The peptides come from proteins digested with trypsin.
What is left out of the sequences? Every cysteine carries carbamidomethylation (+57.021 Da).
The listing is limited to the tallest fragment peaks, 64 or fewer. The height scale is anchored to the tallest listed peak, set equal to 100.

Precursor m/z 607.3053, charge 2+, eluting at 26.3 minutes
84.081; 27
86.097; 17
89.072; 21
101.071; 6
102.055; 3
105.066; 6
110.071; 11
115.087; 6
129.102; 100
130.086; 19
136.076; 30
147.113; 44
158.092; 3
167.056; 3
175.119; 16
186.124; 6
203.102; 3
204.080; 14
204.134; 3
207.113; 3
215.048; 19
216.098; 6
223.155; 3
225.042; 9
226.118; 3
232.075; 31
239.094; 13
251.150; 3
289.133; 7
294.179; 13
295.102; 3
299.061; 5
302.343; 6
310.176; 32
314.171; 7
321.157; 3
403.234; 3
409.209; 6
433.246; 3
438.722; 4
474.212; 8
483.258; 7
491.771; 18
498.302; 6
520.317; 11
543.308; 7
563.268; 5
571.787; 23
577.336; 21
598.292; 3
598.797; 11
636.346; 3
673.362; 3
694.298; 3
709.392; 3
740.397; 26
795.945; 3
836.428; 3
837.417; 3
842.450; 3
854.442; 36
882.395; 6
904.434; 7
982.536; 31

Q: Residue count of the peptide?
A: A total of 10 residues.

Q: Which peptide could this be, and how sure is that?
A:
#1 ACKNYGPLYK - 99%

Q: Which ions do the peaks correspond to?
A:
y1-18 129.10
y1 147.11
y7 854.44
y2 310.18
y8 982.54
b2 232.08
imm. Y 136.08
imm. K-17 84.08
y6 740.40
y9(2+) 571.79
y5 577.34
y1-17 130.09
y8(2+) 491.77
imm. L/I 86.10
a2 204.08
p-17(2+) 598.80
y4 520.32
b4 474.21
y8-17(2+) 483.26
b8 904.43
int CK 289.13
y9-17(2+) 563.27
y7-17 837.42
b6 694.30

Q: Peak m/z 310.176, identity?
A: m/z 310.176 represents y2, namely the last 2 residues (YK), charge 1+.

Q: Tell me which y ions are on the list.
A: y1, y2, y4, y5, y6, y7, y8 and y9.

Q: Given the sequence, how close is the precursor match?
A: A theoretical m/z of 607.3053 puts the error at -0.1 ppm.